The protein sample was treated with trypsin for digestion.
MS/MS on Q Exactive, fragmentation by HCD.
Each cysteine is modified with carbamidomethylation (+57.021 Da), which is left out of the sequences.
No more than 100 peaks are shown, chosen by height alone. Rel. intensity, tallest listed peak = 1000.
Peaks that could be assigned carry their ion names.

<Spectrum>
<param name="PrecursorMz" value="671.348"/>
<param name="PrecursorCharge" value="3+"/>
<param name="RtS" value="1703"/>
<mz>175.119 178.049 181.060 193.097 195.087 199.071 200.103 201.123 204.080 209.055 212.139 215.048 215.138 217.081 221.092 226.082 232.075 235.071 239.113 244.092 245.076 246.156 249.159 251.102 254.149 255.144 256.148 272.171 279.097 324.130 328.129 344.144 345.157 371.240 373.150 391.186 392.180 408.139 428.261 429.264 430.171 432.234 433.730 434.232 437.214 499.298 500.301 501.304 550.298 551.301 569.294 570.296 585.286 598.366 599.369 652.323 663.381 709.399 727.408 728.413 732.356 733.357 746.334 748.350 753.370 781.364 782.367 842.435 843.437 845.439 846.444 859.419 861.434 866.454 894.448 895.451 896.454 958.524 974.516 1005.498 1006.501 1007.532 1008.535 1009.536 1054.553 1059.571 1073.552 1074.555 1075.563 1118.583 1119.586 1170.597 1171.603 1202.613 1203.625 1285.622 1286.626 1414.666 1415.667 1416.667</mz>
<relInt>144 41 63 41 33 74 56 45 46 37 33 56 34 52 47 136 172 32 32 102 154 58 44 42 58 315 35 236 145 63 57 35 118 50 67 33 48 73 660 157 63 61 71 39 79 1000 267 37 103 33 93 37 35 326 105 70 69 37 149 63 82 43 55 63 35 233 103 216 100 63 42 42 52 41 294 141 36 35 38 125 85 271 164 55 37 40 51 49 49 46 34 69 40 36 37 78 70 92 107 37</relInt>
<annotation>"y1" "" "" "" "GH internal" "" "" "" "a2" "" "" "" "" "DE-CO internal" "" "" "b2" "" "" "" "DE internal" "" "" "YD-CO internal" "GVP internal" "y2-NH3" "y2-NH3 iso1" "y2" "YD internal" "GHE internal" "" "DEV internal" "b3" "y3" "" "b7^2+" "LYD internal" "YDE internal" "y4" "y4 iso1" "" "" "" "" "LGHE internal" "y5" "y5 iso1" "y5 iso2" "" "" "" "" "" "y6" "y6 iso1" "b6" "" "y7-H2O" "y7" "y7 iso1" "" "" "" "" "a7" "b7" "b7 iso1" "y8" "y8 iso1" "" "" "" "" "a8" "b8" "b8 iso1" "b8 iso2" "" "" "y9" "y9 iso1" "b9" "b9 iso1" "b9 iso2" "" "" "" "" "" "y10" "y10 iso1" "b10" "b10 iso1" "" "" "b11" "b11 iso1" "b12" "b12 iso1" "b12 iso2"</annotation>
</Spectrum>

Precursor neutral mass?
(m/z − 1.00728) × 3 = 2011.022 Da.

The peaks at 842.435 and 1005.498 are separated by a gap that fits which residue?
Gap 163.063: tyrosine (Y), residue mass 163.063.

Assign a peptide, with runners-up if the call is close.
ACLLGHEILYDEVAGVPR (0.99)

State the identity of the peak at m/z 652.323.
The peak at m/z 652.323 is the ion b6, which here means the first 6 residues (ACLLGH), charge 1+.

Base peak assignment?
The signal at m/z 499.298 is annotated y5: the last 5 residues (AGVPR), charge 1+.

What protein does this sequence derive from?
Formylmethanofuran dehydrogenase subunit B (HA285_05520, A0A7J4MWB5, Methanothermobacter thermautotrophicus), residues 215 to 232.

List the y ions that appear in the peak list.
y1, y2, y3, y4, y5, y6, y7, y8, y9 and y10.